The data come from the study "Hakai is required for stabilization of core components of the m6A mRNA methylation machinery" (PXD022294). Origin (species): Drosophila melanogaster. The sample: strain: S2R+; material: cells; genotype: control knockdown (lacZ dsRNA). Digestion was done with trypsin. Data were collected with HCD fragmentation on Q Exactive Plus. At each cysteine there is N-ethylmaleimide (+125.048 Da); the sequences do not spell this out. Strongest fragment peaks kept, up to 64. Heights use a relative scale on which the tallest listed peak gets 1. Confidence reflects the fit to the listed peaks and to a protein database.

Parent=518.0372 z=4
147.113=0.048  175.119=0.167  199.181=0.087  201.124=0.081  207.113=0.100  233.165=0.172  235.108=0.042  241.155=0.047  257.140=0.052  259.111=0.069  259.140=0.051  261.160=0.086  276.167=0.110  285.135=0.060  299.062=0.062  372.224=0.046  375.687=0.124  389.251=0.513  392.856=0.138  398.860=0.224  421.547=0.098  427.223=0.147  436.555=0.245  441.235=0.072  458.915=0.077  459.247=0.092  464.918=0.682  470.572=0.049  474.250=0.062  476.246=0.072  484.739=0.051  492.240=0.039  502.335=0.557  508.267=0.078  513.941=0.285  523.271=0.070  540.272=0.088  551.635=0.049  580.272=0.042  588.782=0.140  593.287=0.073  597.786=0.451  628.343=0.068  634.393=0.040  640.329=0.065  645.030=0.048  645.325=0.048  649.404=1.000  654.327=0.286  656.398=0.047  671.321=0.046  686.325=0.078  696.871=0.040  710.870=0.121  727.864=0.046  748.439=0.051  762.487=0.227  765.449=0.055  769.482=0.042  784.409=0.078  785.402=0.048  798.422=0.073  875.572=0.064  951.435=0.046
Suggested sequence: HFRPPDSNKDLLFILTR
Assignment confidence: 99%
Molecular formula: C95H149N27O25; Calculated monoisotopic mass: 2068.1218 Da; Matched intensity: 61%; Bond coverage: 12 of 16; Protein match: DNA damage-binding protein 1 (pic, Q9XYZ5)
What each peak is: 175.119 y1+, 276.167 y2+, 389.251 y3+, 502.335 y4+, 649.404 y5+, 762.487 y6+, 875.572 y7+, 285.135 b2+, 441.235 b3+, 375.687 b6++, 951.435 b8+, 540.272 b9++, 597.786 b10++, 398.860 b10+++, 654.327 b11++, 436.555 b11+++, 710.870 b12++, 474.250 b12+++, 784.409 b13++, 523.271 b13+++, 259.140 y2-NH3+, 372.224 y3-NH3+, 588.782 b10-H2O++, 645.325 b11-H2O++, 257.140 a2+, 233.165 internal-LF-CO, 261.160 internal-LF